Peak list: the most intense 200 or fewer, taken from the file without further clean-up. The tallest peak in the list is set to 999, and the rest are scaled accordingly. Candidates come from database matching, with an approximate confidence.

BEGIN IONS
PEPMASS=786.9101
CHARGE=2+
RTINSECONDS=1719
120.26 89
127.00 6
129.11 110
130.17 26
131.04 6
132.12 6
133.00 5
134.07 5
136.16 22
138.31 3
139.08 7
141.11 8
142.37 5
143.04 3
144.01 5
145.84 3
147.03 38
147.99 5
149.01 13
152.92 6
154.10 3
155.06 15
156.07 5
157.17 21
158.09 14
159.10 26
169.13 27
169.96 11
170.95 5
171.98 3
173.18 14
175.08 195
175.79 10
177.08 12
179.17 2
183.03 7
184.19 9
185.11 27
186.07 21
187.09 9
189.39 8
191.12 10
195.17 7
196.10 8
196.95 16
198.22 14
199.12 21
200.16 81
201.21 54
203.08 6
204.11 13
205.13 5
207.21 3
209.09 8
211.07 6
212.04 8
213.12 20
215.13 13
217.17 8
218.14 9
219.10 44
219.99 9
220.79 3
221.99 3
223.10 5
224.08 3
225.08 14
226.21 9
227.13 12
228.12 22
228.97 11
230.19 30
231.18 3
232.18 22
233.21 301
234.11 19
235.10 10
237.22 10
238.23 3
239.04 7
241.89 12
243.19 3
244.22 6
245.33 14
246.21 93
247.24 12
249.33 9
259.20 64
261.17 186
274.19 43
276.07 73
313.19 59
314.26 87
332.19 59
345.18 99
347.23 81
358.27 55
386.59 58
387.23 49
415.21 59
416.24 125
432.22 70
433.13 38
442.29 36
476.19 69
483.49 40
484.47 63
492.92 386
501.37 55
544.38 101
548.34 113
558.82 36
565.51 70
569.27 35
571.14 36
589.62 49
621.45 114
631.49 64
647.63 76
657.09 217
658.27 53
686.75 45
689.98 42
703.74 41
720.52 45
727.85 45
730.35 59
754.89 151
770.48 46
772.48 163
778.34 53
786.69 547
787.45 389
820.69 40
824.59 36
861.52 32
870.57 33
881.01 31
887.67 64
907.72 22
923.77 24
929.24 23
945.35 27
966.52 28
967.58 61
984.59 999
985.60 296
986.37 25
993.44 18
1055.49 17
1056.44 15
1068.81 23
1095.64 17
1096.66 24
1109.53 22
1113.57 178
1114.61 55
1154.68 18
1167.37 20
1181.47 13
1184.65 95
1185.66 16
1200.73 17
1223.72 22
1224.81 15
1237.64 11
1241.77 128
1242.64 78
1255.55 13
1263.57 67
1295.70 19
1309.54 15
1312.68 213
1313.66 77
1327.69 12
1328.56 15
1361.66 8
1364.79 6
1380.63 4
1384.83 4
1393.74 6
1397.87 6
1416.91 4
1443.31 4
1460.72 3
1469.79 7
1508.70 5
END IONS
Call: LFAGAEPDNNKAAVR
Confidence: 99%
Modifications: none | Monoisotopic mass: 1571.8056 Da | Mass error: +0.0 ppm | Matched intensity: 51% | Bonds covered: 12 of 14 | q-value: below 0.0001 | From protein: Alanine and proline-rich secreted protein Apa (MSMEG_3618, A0QYD3) | Residues: 188-202 | Neutral mass: 1571.806 Da | Order not fixed by the main ion series: P7-D8
Fragment assignments:
imm. F 120.26
y1-H2O+ 157.17
y1+ 175.08
a2+ 233.21
b2+ 261.17
y2+ 274.19
b3-H2O+ 314.26
b3+ 332.19
y3+ 345.18
y4+ 416.24
a5+ 432.22
b5-H2O+ 442.29
y9++ 492.92
y5+ 544.38
y10-H2O++ 548.34
y12++ 621.45
y13++ 657.09
y14++ 730.35
y7+ 772.48
y9-H2O+ 966.52
y9-NH3+ 967.58
y9+ 984.59
y9+ M+1 985.60
y10+ 1113.57
y10+ M+1 1114.61
y11+ 1184.65
y11+ M+1 1185.66
y12-H2O+ 1223.72
y12-H2O+ M+1 1224.81
y12+ 1241.77
y12+ M+1 1242.64
y13+ 1312.68
y13+ M+1 1313.66

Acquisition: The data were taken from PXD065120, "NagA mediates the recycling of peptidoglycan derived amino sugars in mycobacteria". The sample originates from Mycolicibacterium smegmatis. For digestion, trypsin was used. Source instrument: Orbitrap Fusion. MS2 resolution: low (0.5 m/z tolerance).